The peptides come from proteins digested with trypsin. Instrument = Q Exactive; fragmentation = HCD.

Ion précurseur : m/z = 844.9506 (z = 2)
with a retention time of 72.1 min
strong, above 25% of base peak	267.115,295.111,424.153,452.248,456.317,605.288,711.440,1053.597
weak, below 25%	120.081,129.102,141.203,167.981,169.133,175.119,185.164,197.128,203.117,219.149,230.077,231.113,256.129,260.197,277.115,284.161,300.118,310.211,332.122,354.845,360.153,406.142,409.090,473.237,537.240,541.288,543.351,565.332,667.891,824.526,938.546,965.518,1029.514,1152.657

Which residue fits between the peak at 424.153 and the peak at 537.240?
The gap equals 113.087 and corresponds to leucine or isoleucine (L/I), which has a residue mass of 113.084.

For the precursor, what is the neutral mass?
1687.887 Da = 2 × (m/z − 1.00728).

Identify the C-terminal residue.
Residue: lysine (K).

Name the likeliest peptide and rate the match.
M[+15.9949]FELVDNIPASPVIK (high)

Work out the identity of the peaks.
260.197	y2
456.317	y4
543.351	y5
711.440	y7
824.526	y8
1053.597	y10
1152.657	y11
295.111	b2
424.153	b3
537.240	b4
129.102	y1-18
231.113	b2-64
360.153	b3-64
406.142	b3-18
473.237	b4-64
267.115	a2
169.133	int(PV-28)
197.128	int(PV)
230.077	int(DN)
256.129	int(PAS)
284.161	int(SPV)
310.211	int(PVI)
452.248	int(PASPV)
565.332	int(PASPVI)
120.081	F immonium

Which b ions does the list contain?
b2, b3 and b4.

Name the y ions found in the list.
y2, y4, y5, y7, y8, y10 and y11.

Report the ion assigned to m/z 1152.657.
m/z 1152.657 is labelled y11, which refers to the last 11 residues (VDNIPASPVIK), charge 1+.